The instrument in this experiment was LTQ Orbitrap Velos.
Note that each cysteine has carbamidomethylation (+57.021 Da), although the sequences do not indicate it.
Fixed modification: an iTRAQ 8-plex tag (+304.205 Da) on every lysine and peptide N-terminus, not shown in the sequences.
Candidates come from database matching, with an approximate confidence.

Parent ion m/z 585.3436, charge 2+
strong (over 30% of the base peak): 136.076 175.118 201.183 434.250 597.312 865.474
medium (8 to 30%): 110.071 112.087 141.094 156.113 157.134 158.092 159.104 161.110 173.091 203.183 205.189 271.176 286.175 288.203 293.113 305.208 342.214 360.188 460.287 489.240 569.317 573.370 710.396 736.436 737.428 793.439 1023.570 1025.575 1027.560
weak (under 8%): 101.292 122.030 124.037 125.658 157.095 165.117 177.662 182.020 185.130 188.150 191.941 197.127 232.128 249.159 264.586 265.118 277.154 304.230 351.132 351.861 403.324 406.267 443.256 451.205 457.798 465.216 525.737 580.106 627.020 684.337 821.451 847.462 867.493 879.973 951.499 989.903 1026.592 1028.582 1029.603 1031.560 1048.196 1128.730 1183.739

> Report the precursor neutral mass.
The expression (m/z − 1.00728) × 2 evaluates to 1168.673 Da.

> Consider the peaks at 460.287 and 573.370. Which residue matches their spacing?
The residue matching the gap of 113.083 is leucine or isoleucine (L/I), residue mass 113.084.

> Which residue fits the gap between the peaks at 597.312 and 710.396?
Between the peaks lies a gap of 113.084, matching leucine or isoleucine (L/I), for which the residue mass is 113.084.

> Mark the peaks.
112.087 [imm R-NH3] | 136.076 [imm Y] | 157.134 [int. AI-CO] | 158.092 [y1-NH3] | 173.091 [int. TA] | 175.118 [y1] | 185.130 [int. AI] | 249.159 [int. YI-CO] | 271.176 [y2-NH3] | 277.154 [int. YI] | 286.175 [int. ITA] | 288.203 [y2] | 305.208 [intact tag] | 342.214 [y3-NH3] | 406.267 [a1] | 434.250 [b1] | 443.256 [y4-NH3] | 460.287 [y4] | 569.317 [a2] | 573.370 [y5] | 597.312 [b2] | 710.396 [b3] | 736.436 [y6] | 737.428 [y6 iso1] | 793.439 [b4-H2O]

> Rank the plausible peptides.
EYITAIR
ID confidence: very strong, 99%